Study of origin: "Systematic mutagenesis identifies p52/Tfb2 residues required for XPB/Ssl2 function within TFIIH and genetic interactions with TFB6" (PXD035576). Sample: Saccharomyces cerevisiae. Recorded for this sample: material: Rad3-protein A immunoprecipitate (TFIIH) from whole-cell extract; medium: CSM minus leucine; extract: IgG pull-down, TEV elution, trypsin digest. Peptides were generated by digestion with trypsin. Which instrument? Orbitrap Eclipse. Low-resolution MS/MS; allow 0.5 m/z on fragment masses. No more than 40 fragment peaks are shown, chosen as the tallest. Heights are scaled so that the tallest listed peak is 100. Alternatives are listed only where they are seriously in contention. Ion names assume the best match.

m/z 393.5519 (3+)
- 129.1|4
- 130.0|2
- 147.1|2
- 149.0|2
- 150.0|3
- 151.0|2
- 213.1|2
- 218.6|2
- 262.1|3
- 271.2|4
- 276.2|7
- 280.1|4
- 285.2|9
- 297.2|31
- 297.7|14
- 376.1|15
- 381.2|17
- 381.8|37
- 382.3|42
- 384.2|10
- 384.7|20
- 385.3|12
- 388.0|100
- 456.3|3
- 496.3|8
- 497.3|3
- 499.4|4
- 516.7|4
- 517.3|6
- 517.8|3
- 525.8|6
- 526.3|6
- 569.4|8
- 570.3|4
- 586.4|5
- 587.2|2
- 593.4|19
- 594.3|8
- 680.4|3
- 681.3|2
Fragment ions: y1 (147.1), y3 (381.2), y4 (496.3), y5 (593.4), y5^2 (297.2), y6 (680.4), y9^2 (525.8), b4 (499.4), b5 (586.4), b5-NH3 (569.4), y4 iso1 (497.3), b5-NH3 iso1 (570.3), y5 iso1 (594.3), y6 iso1 (681.3)
Hits:
1) KKLESPDYAK (confident)
Chemical formula: C53H87N13O17 | Theoretical neutral mass: 1177.6343 Da | Mass error: -0.4 ppm | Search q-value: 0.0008 | From protein: Putative ATP-dependent RNA helicase YLR419W (YLR419W, Q06698) | Position in protein: 1402-1411 | Protein's organism: Saccharomyces cerevisiae | Observed mass: 1177.634 Da | Residues whose order the peaks leave open: K2-E4, Y8-A9